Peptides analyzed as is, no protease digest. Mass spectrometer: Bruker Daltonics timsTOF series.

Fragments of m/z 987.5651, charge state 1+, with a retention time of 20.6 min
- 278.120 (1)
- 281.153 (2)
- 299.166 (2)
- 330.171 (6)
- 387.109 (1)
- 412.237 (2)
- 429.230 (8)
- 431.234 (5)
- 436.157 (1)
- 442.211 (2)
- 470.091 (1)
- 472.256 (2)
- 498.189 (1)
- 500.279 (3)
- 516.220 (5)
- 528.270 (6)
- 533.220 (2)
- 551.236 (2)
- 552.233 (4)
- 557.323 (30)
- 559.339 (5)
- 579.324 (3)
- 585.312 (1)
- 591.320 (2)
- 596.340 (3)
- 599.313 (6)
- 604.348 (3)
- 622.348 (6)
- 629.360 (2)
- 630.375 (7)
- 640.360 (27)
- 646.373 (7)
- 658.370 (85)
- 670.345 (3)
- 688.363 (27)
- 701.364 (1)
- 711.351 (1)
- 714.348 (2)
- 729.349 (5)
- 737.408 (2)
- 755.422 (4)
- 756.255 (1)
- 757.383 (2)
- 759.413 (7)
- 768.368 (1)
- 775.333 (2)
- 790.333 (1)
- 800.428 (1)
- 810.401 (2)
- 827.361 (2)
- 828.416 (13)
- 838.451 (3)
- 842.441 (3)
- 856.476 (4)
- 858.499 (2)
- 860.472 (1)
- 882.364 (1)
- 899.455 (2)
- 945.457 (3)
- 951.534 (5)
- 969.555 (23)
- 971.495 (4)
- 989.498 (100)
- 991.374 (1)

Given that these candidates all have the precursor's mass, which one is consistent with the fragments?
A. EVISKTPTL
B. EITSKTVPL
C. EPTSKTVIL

Choice A, EVISKTPTL. The matched b and y ions number 7 for A, 3 for B and 2 for C.

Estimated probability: 99%
Annotation: 429.230: b4 | 557.323: b5 | 559.339: y5 | 630.375: a6 | 640.360: b6-H2O | 646.373: y6 | 658.370: b6 | 737.408: b7-H2O | 755.422: b7 | 838.451: b8-H2O | 856.476: b8 | 969.555: precursor-H2O